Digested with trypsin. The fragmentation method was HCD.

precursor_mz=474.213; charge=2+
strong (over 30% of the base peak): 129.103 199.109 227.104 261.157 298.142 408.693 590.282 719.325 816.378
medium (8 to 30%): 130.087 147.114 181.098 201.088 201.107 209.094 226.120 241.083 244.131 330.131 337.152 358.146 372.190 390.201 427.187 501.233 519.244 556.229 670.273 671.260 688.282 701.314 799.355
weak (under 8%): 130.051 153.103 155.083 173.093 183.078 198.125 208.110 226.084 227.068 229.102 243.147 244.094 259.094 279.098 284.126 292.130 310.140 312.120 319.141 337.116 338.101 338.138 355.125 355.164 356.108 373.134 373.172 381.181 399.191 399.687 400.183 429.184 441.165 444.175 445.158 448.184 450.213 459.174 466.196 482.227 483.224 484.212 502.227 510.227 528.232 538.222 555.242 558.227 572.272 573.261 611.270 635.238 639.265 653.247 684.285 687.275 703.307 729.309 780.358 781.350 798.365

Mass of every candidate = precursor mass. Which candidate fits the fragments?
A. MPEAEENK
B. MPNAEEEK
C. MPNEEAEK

(A)

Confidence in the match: 0.99
Annotated peaks: 816.378 y7; 590.282 y5; 719.325 y6; 408.693 y7++; 261.157 y2; 227.104 int. PE; 129.103 y1-H2O; 199.109 int. PE-CO; 298.142 int. PEA; 701.314 y6-H2O; 372.190 y3-H2O; 556.229 int. PEAEE; 427.187 int. PEAE; 358.146 b3; 244.131 y2-NH3; 390.201 y3; 519.244 y4; 201.107 a2; 147.114 y1; 201.088 int. EA; 209.094 int. PE-H2O; 330.131 int. EAE; 130.087 y1-NH3; 501.233 y4-H2O; 799.355 y7-NH3; 241.083 int. EE-H2O; 670.273 int. PEAEEN; 259.094 int. EE; 312.120 int. EAE-H2O; 798.365 y7-H2O; 229.102 b2; 243.147 y2-H2O; 400.183 y7-NH3++; 183.078 int. EA-H2O; 373.172 y3-NH3; 244.094 int. EN; 399.687 y7-H2O++; 558.227 b5; 173.093 int. EA-CO; 444.175 int. AEEN; 687.275 b6; 429.184 b4; 226.084 int. EN-H2O; 459.174 int. EAEE; 572.272 y5-H2O